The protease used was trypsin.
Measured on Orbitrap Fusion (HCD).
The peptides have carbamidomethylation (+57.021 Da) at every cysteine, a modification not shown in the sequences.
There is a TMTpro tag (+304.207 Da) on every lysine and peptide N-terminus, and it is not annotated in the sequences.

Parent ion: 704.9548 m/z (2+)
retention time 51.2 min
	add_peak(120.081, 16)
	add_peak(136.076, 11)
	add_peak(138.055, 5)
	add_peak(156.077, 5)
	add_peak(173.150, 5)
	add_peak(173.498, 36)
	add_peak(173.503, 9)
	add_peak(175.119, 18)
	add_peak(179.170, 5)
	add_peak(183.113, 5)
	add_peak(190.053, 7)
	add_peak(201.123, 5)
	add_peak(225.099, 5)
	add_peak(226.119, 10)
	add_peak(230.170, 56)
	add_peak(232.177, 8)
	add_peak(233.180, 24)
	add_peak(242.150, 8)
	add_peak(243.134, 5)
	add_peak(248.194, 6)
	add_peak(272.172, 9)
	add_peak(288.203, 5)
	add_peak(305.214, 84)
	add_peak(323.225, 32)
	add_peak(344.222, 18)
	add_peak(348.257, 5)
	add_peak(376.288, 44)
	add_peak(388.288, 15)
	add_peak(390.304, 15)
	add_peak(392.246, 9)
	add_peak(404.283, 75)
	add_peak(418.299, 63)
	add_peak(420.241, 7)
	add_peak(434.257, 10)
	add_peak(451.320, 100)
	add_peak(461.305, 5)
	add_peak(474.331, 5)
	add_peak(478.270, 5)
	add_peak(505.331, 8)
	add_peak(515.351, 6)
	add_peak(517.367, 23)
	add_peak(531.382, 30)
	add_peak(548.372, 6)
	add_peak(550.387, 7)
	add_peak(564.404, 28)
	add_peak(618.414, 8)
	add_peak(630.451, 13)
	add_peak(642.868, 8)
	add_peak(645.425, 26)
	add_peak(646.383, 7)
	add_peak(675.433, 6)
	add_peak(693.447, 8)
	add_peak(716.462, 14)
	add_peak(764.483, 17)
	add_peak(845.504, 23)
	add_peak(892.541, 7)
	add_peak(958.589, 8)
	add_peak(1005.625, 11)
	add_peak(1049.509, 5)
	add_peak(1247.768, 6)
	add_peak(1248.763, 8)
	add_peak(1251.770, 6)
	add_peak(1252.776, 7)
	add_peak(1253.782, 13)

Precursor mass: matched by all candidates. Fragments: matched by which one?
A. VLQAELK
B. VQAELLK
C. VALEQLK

A = VLQAELK. Number of matched b and y ions: 12 for A, 6 for B and 6 for C.

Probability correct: 99%
Assigned peaks: y1 (451.320), y2 (564.404), y3 (693.447), y4 (764.483), y5 (892.541), y6 (1005.625), b1 (404.283), b2 (517.367), b3 (645.425), b4 (716.462), b5 (845.504), b6 (958.589), y3-H2O (675.433), a1 (376.288), cleaved tag (305.214)